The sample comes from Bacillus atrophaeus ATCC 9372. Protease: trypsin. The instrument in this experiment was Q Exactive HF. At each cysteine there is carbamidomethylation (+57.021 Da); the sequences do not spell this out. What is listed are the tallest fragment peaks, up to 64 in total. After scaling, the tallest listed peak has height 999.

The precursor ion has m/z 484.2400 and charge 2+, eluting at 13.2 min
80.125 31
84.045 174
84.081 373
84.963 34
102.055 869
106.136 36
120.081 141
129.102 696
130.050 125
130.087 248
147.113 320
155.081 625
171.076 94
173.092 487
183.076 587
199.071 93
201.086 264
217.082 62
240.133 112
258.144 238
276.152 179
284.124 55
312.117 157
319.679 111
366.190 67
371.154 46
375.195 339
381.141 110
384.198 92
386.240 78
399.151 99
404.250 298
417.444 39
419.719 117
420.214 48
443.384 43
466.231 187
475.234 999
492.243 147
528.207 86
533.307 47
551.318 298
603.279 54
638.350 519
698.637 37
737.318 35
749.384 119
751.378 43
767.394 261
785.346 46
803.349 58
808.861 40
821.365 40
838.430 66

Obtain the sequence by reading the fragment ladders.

Neutral precursor mass: 966.465 Da, from m/z 484.2400 at charge 2+.

y ions in order from the C-terminus, measured from water plus a proton (19.018):
y1 147.113: +128.095 = K
y2 276.152: +129.039 = E
y3 404.250: +128.098 = K
y4 551.318: +147.068 = F
y5 638.350: +87.032 = S
y6 767.394: +129.044 = E
y7 838.430: +71.036 = A
The last y ion falls 129.04 short of MH+, which corresponds to E

b series (read from the N-terminus; start 1.007, a proton):
b2 201.086: +200.079 = maybe A + E; order not shown
b(n) 821.365: +620.279 = an unassigned stretch
What is left from the last b ion to MH+ less water: 128.10 = K

With a calculated mass of 966.466 Da, EAESFKEK is the matched peptide.

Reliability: 99%
Annotated peaks: 147.113 [y1], 276.152 [y2], 404.250 [y3], 551.318 [y4], 638.350 [y5], 319.679 [y5++], 767.394 [y6], 384.198 [y6++], 838.430 [y7], 419.719 [y7++], 201.086 [b2], 821.365 [b7], 129.102 [y1-H2O], 130.087 [y1-NH3], 258.144 [y2-H2O], 386.240 [y3-H2O], 533.307 [y4-H2O], 749.384 [y6-H2O], 375.195 [y6-H2O++], 183.076 [b2-H2O], 312.117 [b3-H2O], 399.151 [b4-H2O], 803.349 [b7-H2O], 102.055 [a1], 173.092 [a2], 475.234 [prec-H2O++], 199.071 [internal-ES-H2O], 217.082 [internal-ES], 492.243 [internal-ESFK], 84.045 [imm(E-H2O)], 84.081 [imm(K-NH3)], 120.081 [imm(F)]